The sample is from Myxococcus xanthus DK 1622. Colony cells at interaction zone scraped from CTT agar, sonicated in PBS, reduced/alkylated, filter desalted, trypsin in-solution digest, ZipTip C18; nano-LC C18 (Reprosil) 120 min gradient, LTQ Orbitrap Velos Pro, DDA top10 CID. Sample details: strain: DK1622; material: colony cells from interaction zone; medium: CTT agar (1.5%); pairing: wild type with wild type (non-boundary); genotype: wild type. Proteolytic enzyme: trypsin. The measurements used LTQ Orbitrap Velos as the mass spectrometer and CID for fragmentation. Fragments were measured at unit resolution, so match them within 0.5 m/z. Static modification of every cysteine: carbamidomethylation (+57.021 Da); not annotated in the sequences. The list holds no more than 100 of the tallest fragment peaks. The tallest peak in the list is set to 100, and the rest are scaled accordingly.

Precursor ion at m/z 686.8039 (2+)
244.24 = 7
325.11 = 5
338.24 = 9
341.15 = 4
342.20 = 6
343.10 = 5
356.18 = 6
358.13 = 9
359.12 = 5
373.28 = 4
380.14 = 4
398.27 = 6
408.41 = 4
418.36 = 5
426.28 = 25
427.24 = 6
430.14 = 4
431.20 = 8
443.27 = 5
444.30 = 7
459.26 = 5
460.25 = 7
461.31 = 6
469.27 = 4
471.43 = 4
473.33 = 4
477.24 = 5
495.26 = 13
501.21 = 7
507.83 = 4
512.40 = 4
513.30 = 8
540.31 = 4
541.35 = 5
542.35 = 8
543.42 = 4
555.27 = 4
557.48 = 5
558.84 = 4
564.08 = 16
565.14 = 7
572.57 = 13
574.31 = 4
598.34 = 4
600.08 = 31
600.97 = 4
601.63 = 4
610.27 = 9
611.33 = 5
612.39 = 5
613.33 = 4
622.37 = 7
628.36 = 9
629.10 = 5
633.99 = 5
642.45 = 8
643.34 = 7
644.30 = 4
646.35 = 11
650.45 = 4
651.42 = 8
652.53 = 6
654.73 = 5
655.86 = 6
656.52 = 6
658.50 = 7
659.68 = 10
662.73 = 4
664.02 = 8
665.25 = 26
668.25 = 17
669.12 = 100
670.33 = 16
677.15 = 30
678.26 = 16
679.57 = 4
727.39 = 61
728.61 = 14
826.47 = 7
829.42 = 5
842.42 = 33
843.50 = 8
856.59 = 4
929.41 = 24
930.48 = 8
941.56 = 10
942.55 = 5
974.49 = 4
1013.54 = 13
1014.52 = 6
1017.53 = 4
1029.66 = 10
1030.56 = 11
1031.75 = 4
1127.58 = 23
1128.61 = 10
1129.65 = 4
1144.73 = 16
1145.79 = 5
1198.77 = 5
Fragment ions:
338.24: y2
426.28: b4-H2O
444.30: b4
513.30: b5-H2O
612.39: y4-H2O
628.36: b6-H2O
646.35: b6
727.39: y5
842.42: y6
843.50: y6 M+1
929.41: y7
930.48: y7 M+1
1013.54: y8-NH3
1014.52: y8-NH3 M+1
1017.53: b9-H2O
1030.56: y8
1031.75: y8 M+1
1127.58: y9-NH3
1128.61: y9-NH3 M+1
Suggested sequence: EVNTSDPEYYR (secure)
Chemical formula: C59H85N15O23; Explained intensity: 29%; Bonds covered: 5 of 10; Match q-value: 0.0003; Protein match: Leucine--tRNA ligase (leuS, Q1D366); Location: 124-134